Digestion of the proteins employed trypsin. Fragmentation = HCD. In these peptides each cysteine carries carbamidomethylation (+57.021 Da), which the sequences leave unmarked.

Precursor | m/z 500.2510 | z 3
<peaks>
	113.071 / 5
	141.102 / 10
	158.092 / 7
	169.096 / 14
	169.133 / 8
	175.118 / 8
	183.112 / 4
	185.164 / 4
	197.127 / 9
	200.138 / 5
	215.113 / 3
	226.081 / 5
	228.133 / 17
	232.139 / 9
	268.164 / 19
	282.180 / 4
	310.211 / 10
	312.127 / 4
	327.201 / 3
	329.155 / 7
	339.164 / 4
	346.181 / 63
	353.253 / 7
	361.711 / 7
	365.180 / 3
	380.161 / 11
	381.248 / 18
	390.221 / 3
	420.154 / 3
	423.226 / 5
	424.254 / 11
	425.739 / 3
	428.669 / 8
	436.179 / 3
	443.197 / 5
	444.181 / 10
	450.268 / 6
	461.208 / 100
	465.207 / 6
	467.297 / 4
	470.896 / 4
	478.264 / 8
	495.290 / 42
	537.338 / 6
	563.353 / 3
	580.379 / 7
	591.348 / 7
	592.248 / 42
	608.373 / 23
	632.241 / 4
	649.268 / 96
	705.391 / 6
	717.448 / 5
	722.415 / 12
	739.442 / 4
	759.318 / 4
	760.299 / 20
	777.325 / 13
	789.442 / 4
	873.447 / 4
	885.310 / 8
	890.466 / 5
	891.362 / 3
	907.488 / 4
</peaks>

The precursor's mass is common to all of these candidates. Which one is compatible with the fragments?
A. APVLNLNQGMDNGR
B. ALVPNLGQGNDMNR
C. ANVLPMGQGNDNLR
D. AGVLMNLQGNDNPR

A, peptide APVLNLNQGMDNGR.

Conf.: secure
Fragment matches: 461.21 = y4 | 649.27 = y6 | 346.18 = y3 | 495.29 = b5 | 592.25 = y5 | 608.37 = b6 | 760.30 = y7-NH3 | 268.16 = b3 | 381.25 = b4 | 228.13 = LN internal | 169.10 = b2 | 777.33 = y7 | 722.42 = b7 | 380.16 = y7-H2O 2+ | 424.25 = PVLN internal | 444.18 = y4-NH3 | 310.21 = PVL internal | 141.10 = a2 | 232.14 = y2 | 197.13 = PV internal | 169.13 = PV-CO internal | 175.12 = y1 | 478.26 = b5-NH3 | 329.16 = y3-NH3 | 591.35 = b6-NH3 | 353.25 = a4 | 158.09 = y1-NH3 | 580.38 = a6 | 705.39 = b7-NH3 | 537.34 = PVLNL internal | 890.47 = b9-NH3 | 200.14 = LN-CO internal | 443.20 = y4-H2O | 907.49 = b9 | 759.32 = y7-H2O | 467.30 = a5 | 632.24 = y6-NH3 | 327.20 = VLN internal | 891.36 = y8 | 215.11 = y2-NH3